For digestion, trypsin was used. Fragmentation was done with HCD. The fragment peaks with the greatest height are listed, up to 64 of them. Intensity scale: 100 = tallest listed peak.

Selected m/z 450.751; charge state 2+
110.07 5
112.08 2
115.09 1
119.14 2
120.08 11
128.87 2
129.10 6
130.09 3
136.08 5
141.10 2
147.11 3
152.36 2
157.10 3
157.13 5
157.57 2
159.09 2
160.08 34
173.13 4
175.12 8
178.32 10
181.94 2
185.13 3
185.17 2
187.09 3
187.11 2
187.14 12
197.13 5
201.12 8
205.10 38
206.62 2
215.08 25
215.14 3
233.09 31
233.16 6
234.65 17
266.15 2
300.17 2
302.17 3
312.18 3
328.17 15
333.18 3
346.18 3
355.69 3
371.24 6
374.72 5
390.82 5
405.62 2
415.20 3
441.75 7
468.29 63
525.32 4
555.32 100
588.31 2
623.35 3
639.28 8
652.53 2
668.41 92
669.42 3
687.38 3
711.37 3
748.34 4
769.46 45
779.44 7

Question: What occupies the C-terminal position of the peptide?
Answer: R, arginine.

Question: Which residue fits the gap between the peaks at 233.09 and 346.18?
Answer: Gap: 113.09 | Match: leucine or isoleucine (L/I) | Residue mass: 113.08

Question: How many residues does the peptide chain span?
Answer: 8 residues long.

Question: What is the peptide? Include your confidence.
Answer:
1. MTISPPVR | firm

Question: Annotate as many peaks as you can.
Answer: 173.13 [int. IS-28] | 175.12 [y1] | 187.14 [int. TI-28] | 197.13 [int. PV] | 201.12 [int. IS] | 205.10 [a2] | 215.08 [b2-18] | 215.14 [int. TI] | 233.09 [b2] | 234.65 [y4^2+] | 302.17 [int. TIS] | 328.17 [b3-18] | 346.18 [b3] | 371.24 [y3] | 415.20 [b4-18] | 441.75 [precursor-18^2+] | 468.29 [y4] | 555.32 [y5] | 668.41 [y6] | 769.46 [y7]

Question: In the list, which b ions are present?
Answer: b2 and b3.

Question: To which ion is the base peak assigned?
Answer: That's y5 at m/z 555.32, in other words the last 5 residues (SPPVR), charge 1+.

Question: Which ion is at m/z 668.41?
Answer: At m/z 668.41: y6, corresponding to the last 6 residues (ISPPVR), charge 1+.

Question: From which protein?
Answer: Proteophosphoglycan ppg4 (FGENESH: predicted gene_9.214, A0A0K3CK07, Rhodotorula toruloides), residues 667 to 674 (other genes whose proteins hold it: 1).